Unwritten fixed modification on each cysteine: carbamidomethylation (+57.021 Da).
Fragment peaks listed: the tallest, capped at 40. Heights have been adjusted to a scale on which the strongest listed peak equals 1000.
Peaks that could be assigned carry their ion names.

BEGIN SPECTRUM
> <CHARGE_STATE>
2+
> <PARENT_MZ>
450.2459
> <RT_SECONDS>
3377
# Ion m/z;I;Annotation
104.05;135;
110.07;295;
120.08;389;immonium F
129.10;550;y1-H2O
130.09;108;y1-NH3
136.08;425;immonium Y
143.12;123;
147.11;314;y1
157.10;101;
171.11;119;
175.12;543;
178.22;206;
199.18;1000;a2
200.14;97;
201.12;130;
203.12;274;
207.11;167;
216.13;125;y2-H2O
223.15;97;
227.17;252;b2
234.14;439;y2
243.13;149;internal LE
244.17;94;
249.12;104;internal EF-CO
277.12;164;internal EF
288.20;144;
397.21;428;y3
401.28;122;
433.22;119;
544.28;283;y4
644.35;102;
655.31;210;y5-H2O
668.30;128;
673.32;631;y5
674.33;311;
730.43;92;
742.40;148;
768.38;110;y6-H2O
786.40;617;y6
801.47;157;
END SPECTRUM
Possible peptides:
1) ILEFYSK, confident, 99%
PTMs: none
Elemental formula: C44H66N8O12
Mass error: -3.1 ppm
Matched intensity: 63%
Bonds covered: 6 of 6
Species: Homo sapiens
Measured neutral mass: 898.477 Da
Residues whose order the peaks leave open: none

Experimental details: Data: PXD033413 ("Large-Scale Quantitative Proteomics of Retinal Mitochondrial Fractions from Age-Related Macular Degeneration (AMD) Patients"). Sample: Homo sapiens. Sample details: material: retinal pigment epithelium, organelle-enriched fraction; clinical group: early AMD (Minnesota Grading System stage 2). Protease: trypsin. The mass spectrometer was Orbitrap Fusion Lumos.